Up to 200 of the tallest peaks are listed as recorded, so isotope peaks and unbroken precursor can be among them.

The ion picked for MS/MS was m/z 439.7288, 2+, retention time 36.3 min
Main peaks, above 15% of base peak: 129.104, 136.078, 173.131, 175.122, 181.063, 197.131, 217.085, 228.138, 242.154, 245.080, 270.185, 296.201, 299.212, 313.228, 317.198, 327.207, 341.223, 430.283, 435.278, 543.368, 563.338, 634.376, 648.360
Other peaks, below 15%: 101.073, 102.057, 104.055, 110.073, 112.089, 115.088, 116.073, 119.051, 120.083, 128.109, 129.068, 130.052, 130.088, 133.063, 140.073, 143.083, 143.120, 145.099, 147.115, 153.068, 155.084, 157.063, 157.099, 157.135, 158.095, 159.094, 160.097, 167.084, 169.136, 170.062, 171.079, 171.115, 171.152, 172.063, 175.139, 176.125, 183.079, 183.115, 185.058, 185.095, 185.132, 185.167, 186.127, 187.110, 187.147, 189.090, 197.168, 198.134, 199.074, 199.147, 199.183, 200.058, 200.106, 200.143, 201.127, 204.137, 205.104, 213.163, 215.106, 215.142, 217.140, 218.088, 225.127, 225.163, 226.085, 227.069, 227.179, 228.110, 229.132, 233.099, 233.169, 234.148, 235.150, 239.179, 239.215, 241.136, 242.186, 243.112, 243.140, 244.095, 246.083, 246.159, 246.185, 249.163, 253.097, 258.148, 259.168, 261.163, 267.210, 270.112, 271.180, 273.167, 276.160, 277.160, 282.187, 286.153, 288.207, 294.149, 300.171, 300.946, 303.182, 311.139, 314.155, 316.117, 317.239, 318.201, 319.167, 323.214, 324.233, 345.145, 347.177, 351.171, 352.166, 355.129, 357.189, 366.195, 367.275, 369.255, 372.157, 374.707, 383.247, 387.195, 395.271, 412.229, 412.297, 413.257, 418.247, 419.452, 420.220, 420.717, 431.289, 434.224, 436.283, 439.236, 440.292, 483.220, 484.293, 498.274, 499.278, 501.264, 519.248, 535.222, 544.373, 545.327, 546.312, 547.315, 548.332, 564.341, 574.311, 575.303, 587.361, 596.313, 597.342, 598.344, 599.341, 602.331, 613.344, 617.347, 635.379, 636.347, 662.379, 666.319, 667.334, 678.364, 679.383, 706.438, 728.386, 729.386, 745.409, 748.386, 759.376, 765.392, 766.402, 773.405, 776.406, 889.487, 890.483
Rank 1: DEAQFIR
Estimated confidence: 0.99
Elemental formula: C38H59N11O13 | Calculated mass: 877.4294 Da | Mass error: +15.5 ppm | Matched intensity: 24% | Backbone bonds with an ion: 5 of 6 | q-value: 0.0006 | Protein: Inosine-5'-monophosphate dehydrogenase (guaB, A0A2R8A4L3) | Precursor neutral mass: 877.443 Da | Order not fixed by the main ion series: D1-E2
Assigned peaks: 101.073 = imm Q; 102.057 = imm E; 112.089 = imm R-NH3; 120.083 = imm F; 158.095 = y1-NH3; 175.122 = y1; 176.125 = y1 13C; 217.085 = a2; 218.088 = a2 13C; 227.069 = b2-H2O; 245.080 = b2; 246.083 = b2 13C; 271.180 = y2-NH3; 288.207 = y2; 316.117 = b3; 347.177 = internal AQF; 418.247 = y3-NH3; 435.278 = y3; 436.283 = y3 13C; 545.327 = y4-H2O; 546.312 = y4-NH3; 563.338 = y4; 564.341 = y4 13C; 617.347 = y5-NH3; 634.376 = y5; 635.379 = y5 13C; 745.409 = y6-H2O
Probable second peptide in the scan: LKNQEYILAAR/3 at m/z 440.26, with 246.159 = y2; 317.198 = y3; 430.283 = y4; 484.293 = b4; 543.368 = y5; 613.344 = b5; 706.438 = y6; 776.406 = b6; 889.487 = b7

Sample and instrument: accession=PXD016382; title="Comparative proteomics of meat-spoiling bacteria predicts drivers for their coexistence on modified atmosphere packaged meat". Sample details: material: bacterial cells; medium: meat simulation medium; time: exponential growth phase. Protein digestion was performed with trypsin. Recorded with HCD fragmentation (instrument: Q Exactive HF-X).